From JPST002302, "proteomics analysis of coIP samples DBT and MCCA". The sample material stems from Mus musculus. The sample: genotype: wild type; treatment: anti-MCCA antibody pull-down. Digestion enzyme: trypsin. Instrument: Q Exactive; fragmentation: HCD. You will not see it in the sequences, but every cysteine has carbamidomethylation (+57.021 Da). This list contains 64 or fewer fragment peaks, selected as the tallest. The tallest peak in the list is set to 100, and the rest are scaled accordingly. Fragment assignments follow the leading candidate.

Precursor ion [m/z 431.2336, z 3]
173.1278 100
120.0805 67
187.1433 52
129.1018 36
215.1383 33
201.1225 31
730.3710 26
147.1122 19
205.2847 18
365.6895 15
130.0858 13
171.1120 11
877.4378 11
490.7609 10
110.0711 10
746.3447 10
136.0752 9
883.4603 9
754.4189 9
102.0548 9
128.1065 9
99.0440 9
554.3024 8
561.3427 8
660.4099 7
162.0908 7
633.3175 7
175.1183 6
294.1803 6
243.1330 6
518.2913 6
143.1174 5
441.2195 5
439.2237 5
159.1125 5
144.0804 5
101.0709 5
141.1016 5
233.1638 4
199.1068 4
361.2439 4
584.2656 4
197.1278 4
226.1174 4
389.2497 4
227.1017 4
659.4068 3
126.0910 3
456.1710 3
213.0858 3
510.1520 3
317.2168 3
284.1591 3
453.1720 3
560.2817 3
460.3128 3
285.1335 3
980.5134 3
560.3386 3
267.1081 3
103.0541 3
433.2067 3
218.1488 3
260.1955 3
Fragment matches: 147.11 (y1 +K), 389.25 (y3 +NK), 518.29 (y4 +E), 633.32 (y5 +D), 730.37 (y6 +P), 365.69 (y6++), 877.44 (y7 +F), 439.22 (y7++), 201.12 (b2 +SI), 129.10 (y1-H2O), 130.09 (y1-NH3), 284.16 (b3-H2O), 173.13 (a2), 187.14 (int IT-CO), 197.13 (int IT-H2O), 213.09 (int PD), 215.14 (int IT), 456.17 (int PDEN), 584.27 (int PDENK), 102.05 (imm. E), 120.08 (imm. F)
Rank 1: SITLFPDENKK - 99%
Elemental formula: C58H94N14O19 | Theoretical neutral mass: 1290.6820 Da | Precursor mass error: -2.3 ppm | Explained intensity: 64% | Bonds covered: 7 of 10 | Taxon: Mus musculus | Neutral mass: 1290.679 Da | Order not fixed by the main ion series: S1-I2, T3-L4, N9-K10
Further peaks fit a co-eluting peptide: LEAPESILHER, 3+, precursor 431.90. Ions: 175.12 (y1), 243.13 (b2), 441.22 (y3), 554.30 (y4), 754.42 (y6), 883.46 (y7), 980.51 (y8)